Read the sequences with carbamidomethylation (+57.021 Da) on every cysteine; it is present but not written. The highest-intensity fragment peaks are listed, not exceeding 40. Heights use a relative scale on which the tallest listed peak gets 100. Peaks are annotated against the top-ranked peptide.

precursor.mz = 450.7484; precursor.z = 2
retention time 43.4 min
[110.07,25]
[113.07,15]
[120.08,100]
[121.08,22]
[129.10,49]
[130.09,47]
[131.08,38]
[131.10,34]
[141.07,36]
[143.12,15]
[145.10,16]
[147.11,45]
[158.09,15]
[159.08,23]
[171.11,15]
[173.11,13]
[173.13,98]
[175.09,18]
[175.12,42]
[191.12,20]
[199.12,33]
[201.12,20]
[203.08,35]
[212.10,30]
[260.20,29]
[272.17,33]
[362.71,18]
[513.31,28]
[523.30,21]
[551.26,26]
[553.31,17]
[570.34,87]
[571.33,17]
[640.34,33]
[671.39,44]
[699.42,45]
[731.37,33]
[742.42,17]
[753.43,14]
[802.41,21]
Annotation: y1 +R (175.12), y2 +P (272.17), y5 +GAL (513.31), y6 +G (570.34), y7 +T (671.39), y8 +A (742.42), b2 +GT (159.08), y1-NH3 (158.09), y6-NH3 (553.31), y8-H2O^2+ (362.71), b2-H2O (141.07), b3-H2O (212.10), a2 (131.08)
Proposed peptide: GTATGGALPR
Probability: 99%
Mass error: -0.3 ppm
Share of listed intensity explained: 33%
Organism: Physcomitrium patens
Precursor neutral mass: 899.482 Da
Order taken from the database: G1-T2, G6-L8

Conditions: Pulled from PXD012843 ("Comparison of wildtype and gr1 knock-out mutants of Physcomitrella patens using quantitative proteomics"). Source organism: Physcomitrium patens. The study asks how loss of the plastid/mitochondrial glutathione reductase GR1 affects the moss proteome and redox balance. Wild-type background (redox sensor line) and gr1 knockout protonema were metabolically labelled with 15N and mixed, under low light or after 1 h of high light, with one label swap per light condition. The proteins underwent trypsin digestion. Fragmentation: HCD; instrument: Q Exactive.